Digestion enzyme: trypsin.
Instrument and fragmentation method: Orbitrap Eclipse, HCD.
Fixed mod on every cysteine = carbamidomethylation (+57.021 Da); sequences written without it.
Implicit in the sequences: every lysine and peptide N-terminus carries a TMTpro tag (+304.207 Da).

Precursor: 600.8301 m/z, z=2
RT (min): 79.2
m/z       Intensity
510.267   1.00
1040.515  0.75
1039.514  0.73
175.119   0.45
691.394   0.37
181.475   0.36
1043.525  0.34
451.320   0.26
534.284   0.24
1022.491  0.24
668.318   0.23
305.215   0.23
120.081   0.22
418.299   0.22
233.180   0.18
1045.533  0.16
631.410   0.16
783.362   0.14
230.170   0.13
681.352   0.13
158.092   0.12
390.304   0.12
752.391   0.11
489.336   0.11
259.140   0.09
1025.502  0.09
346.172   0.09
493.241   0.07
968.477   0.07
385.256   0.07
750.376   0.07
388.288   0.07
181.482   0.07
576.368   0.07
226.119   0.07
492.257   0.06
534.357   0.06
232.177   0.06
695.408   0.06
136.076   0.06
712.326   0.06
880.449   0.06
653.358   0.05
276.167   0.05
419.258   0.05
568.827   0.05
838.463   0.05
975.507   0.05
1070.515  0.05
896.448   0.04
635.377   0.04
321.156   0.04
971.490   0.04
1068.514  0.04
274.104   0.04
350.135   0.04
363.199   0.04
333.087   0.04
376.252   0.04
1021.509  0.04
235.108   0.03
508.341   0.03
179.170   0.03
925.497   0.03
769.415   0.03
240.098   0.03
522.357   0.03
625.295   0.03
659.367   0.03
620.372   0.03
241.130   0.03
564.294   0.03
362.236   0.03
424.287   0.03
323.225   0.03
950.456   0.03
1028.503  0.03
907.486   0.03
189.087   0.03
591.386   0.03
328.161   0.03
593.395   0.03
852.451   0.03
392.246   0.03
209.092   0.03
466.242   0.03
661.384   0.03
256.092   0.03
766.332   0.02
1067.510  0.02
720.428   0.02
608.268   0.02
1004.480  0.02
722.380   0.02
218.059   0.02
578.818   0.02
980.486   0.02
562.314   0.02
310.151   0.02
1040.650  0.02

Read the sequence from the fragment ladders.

The precursor, m/z 600.8301 with charge state 2+, has neutral mass 1199.646 Da.

y series | from C-terminus | start H2O + H+ (19.018):
y1 175.119: +156.101 = R
y2 276.167: +101.048 = T
y3 363.199: +87.032 = S
y4 510.267: +147.068 = F
y5 625.295: +115.028 = D
y6 712.326: +87.031 = S
y7 783.362: +71.036 = A
Step from the final y ion to the whole peptide (MH+): 417.29 = L/I with the terminal +304.21

For the b series, read from the N-terminus and start from a proton (1.007):
b1 418.299: +417.292 = L/I with the terminal +304.21
b2 489.336: +71.037 = A
b3 576.368: +87.032 = S
b4 691.394: +115.026 = D
b5 838.463: +147.069 = F
b6 925.497: +87.034 = S
From the final b ion to the full peptide (MH+, water subtracted): 257.15 = a mass that would fit R + T

LASDFSTR is the matched peptide, and its calculated mass is 1199.647 Da. Telling L from I takes more than these masses.

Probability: 0.99
Ions assigned:
* 175.119 = y1 +R
* 276.167 = y2 +T
* 363.199 = y3 +S
* 510.267 = y4 +F
* 625.295 = y5 +D
* 712.326 = y6 +S
* 783.362 = y7 +A
* 418.299 = b1 +L
* 489.336 = b2 +A
* 576.368 = b3 +S
* 691.394 = b4 +D
* 838.463 = b5 +F
* 925.497 = b6 +S
* 158.092 = y1-NH3
* 259.140 = y2-NH3
* 346.172 = y3-NH3
* 492.257 = y4-H2O
* 493.241 = y4-NH3
* 608.268 = y5-NH3
* 766.332 = y7-NH3
* 907.486 = b6-H2O
* 390.304 = a1
* 256.092 = int. ASD-H2O
* 274.104 = int. ASD
* 350.135 = int. SDF
* 120.081 = F immonium
* 305.215 = whole tag